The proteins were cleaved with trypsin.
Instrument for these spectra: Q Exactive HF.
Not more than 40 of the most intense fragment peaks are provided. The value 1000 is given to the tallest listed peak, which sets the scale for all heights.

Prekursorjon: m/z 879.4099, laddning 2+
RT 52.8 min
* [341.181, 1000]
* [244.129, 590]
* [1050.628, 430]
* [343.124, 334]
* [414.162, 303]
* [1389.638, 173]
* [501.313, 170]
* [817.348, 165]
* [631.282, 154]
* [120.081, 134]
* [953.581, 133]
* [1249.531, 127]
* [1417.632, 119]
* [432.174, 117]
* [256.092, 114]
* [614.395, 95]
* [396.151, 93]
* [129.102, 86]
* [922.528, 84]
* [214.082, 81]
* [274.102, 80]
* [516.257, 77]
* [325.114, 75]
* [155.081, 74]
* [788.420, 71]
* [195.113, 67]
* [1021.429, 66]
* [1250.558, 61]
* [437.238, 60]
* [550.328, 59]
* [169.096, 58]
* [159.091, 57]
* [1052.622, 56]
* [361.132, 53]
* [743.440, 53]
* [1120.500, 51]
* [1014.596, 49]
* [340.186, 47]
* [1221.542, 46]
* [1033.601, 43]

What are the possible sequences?
PRFDDADFGVEPAPPGA, probability 99%

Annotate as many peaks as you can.
341.181  y4
244.129  y3
1389.638  a13
817.348  b7
631.282  b5
120.081  imm F
1249.531  b11
1417.632  b13
516.257  b4
155.081  int(PG)
195.113  int(PP)
1021.429  b9
169.096  int(PA)
1120.500  b10
1221.542  a11

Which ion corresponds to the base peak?
The signal at m/z 341.181 corresponds to y4, namely the last 4 residues (PPGA), charge 1+.

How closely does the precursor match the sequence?
theoretical_mz=879.4101; error=-0.2 ppm.

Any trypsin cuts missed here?
1 in total, after R2.

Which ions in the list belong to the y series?
y3 and y4.